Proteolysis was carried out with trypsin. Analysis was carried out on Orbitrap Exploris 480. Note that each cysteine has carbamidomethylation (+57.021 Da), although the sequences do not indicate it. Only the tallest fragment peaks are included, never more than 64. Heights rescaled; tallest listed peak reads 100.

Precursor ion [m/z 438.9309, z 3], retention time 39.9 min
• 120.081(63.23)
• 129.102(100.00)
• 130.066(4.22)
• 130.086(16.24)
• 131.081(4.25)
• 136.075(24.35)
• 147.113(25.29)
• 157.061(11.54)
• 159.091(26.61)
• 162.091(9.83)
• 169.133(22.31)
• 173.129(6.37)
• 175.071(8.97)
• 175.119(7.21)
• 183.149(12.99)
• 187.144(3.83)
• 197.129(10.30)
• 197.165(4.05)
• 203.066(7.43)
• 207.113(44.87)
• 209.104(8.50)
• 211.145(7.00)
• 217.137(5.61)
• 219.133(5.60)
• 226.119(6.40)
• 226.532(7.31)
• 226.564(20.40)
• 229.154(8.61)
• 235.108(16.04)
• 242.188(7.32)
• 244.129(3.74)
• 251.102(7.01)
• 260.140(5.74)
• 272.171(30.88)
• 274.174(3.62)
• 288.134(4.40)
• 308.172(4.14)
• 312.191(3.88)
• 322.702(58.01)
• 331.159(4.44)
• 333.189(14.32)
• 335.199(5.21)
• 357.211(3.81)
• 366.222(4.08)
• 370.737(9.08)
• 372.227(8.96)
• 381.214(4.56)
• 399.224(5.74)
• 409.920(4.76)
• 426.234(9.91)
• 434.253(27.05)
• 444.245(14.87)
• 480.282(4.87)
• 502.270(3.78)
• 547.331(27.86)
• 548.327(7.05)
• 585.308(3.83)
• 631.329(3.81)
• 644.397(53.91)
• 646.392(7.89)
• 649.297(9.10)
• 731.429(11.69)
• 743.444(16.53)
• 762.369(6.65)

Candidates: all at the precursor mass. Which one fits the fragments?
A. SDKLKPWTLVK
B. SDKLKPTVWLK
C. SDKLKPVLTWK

C fits best. Counting the matched b and y ions gives 8 for A, 8 for B and 10 for C.

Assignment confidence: 0.99
Peak labels: 147.113 y(1) | 333.189 y(2) | 547.331 y(4) | 646.392 y(5) | 743.444 y(6) | 372.227 y(6)^2+ | 409.920 y(10)^3+ | 203.066 b(2) | 331.159 b(3) | 444.245 b(4) | 335.199 b(6)^2+ | 129.102 y(1)-H2O | 130.086 y(1)-NH3 | 426.234 b(4)-H2O | 175.071 a(2) | 357.211 int(DKL) | 159.091 imm. W